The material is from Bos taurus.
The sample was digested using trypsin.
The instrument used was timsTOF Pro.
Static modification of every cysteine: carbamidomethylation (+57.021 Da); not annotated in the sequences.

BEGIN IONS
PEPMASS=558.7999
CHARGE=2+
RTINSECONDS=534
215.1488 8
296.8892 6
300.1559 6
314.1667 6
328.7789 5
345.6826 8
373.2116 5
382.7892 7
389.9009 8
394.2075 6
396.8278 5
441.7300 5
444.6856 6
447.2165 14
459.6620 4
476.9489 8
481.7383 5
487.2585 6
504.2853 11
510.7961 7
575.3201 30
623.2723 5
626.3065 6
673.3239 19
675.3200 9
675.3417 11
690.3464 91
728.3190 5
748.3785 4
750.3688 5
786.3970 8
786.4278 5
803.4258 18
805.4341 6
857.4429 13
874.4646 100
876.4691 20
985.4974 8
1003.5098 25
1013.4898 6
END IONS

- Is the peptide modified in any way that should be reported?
  No modification to report.

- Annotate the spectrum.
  {"y8": 874.4646, "y6": 690.3464, "y5": 575.3201, "y9": 1003.5098, "y6-NH3": 673.3239, "y7": 803.4258, "y8-NH3": 857.4429, "y4": 504.2853, "y6^2": 345.6826, "y7-NH3": 786.3970, "y9-H2O": 985.4974, "b3": 314.1667, "y4-NH3": 487.2585, "y3-NH3": 373.2116}

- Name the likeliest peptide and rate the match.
  1) LEALDANSRK (prob. 99%)